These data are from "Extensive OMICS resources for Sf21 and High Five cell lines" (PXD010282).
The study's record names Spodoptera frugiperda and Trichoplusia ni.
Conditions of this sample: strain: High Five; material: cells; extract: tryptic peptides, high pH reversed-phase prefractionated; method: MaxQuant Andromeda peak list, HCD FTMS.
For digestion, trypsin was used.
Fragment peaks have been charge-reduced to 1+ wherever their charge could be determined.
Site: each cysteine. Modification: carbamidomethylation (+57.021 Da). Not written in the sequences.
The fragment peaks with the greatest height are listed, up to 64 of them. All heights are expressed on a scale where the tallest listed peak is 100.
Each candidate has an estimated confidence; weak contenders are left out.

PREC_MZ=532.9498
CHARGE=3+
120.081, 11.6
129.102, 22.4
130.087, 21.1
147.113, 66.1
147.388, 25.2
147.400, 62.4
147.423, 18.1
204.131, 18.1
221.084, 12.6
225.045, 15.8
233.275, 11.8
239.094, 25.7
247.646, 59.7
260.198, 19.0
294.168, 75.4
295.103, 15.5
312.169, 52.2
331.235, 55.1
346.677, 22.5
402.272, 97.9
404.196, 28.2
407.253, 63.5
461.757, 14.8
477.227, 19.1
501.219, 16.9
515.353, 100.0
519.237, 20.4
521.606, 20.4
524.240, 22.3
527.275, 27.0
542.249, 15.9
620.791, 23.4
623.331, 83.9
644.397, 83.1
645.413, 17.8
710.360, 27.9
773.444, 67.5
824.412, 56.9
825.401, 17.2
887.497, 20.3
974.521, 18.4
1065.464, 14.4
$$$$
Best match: RHLSESNEEIAALK [high]
PTMs: none
Elemental formula: C67H113N21O24
Theoretical neutral mass: 1595.8267 Da
Precursor error: +0.5 ppm
Bond coverage: 12 of 13
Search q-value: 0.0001
Organism: Trichoplusia ni
Peak annotations:
147.113	y1
260.198	y2
331.235	y3
402.272	y4
515.353	y5
644.397	y6
773.444	y7
887.497	y8
974.521	y9
294.168	b2
407.253	b3
204.131	b3++
247.646	b4++
623.331	b5
312.169	b5++
710.360	b6
824.412	b7
477.227	b8++
129.102	y1-H2O
130.087	y1-NH3
346.677	b6-H2O++
404.196	b7-NH3++
1065.464	b9-NH3
527.275	p-NH3+++